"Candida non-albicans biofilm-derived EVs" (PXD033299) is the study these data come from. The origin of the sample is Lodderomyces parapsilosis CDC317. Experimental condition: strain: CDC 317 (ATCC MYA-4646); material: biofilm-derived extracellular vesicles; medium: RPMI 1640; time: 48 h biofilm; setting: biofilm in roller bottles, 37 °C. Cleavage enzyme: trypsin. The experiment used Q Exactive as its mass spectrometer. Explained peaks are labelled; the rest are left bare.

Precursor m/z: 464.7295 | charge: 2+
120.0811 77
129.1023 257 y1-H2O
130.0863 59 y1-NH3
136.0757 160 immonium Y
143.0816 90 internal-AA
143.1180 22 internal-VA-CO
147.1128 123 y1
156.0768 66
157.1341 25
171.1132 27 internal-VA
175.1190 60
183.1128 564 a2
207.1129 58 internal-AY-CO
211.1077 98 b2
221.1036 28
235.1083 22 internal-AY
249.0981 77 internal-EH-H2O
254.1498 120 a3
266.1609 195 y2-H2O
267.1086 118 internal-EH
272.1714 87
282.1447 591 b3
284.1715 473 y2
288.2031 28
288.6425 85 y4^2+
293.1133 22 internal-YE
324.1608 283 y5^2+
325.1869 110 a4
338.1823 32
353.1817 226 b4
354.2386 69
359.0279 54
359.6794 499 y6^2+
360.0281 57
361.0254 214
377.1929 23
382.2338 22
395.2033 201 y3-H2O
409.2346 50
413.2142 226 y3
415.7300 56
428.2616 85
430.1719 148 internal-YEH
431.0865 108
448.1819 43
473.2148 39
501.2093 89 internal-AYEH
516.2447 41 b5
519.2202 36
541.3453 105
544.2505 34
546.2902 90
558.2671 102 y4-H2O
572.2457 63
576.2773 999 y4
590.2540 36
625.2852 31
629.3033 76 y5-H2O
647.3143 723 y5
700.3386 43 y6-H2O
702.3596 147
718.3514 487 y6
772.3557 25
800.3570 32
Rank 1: [-17.0265]-QVAAYEHK [0.99]
Elemental formula: C42H61N11O13; Share of listed intensity explained: 80%; Bond coverage: 6 of 7; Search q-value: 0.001; Protein: MARVEL domain-containing protein (CPAR2_807950, G8BB22); Position in protein: 401-408; Protein's organism: Candida parapsilosis; Measured neutral mass: 927.444 Da; Residues whose order the peaks leave open: Q1-V2